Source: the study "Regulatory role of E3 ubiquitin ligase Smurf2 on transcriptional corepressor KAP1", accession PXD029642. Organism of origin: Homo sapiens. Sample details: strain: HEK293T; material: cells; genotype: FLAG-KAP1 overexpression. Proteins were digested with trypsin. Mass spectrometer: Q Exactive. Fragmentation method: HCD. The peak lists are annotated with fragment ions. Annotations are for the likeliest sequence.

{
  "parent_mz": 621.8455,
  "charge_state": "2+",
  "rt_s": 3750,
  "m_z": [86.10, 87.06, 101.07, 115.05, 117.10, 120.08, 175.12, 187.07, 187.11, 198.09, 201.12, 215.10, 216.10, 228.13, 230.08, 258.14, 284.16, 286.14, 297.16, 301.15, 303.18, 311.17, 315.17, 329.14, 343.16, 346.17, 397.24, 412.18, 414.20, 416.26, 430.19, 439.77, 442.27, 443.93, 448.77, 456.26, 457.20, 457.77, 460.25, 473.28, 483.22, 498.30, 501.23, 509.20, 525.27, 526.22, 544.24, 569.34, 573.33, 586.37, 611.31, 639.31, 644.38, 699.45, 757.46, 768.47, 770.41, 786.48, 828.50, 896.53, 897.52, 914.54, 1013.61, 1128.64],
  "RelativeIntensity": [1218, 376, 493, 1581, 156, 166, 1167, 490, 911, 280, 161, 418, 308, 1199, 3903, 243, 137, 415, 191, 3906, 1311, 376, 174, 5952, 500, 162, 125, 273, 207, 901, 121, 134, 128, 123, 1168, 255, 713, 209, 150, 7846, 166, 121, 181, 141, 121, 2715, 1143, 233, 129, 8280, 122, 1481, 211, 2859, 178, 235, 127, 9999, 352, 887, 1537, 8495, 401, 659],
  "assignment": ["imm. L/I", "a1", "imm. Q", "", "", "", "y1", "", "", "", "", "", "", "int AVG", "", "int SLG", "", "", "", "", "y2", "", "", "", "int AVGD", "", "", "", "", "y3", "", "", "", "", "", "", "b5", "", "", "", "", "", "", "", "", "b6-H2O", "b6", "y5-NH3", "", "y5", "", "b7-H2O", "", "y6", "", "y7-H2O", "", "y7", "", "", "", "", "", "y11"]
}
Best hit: NAVGDSLGILQR
Confidence: 0.70
Alternatives: none
Observed mass: 1241.676 Da
Probable co-eluting peptide: LSTIALALGVER (2+, m/z 621.87): 201.12: b2 | 460.25: y4 | 573.33: y5 | 644.38: y6 | 828.50: y8